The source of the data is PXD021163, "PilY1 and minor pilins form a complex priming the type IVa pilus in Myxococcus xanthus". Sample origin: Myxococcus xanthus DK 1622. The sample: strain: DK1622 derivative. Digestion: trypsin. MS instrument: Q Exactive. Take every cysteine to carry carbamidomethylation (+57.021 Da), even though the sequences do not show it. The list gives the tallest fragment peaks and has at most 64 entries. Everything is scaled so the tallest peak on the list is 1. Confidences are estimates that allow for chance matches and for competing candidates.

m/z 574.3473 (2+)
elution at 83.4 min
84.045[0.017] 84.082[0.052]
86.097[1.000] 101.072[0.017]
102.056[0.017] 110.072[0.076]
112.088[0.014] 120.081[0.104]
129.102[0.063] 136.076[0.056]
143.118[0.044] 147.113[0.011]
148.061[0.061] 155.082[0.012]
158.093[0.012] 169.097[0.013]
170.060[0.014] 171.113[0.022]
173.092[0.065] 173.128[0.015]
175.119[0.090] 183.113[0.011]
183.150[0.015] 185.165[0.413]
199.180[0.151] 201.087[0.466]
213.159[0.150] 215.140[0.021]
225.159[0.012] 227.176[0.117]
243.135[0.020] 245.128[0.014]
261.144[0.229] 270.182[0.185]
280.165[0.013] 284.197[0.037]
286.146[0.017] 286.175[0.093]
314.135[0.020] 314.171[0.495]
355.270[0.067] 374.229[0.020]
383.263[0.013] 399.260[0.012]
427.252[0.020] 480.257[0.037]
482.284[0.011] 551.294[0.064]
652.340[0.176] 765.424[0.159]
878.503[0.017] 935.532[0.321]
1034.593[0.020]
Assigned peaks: 175.119 y1 +R, 480.257 y4 +AFS, 551.294 y5 +A, 652.340 y6 +T, 765.424 y7 +L, 878.503 y8 +L, 935.532 y9 +G, 1034.593 y10 +V, 213.159 b2 +LV, 270.182 b3 +G, 383.263 b4 +L, 158.093 y1-NH3, 245.128 y2-NH3, 185.165 a2, 355.270 a4, 143.118 int. GL-CO, 155.082 int. TA-H2O, 171.113 int. GL, 173.092 int. TA, 199.180 int. LL-CO, 215.140 int. LT, 227.176 int. LL, 284.197 int. GLL, 286.175 int. LTA, 399.260 int. LLTA, 86.097 Imm-L/I, 112.088 Imm-R-NH3, 120.081 Imm-F
Potential peptides:
- LVGLLTAAFSR, near certain
Calculated monoisotopic mass: 1146.6761 Da | Precursor mass error: +3.4 ppm | Share of listed intensity explained: 66% | Cleavages seen: 8 of 10 | Protein match: Peptidase, S1C (Protease Do) subfamily (MXAN_0296, Q1DFJ7) | Residues: 183-193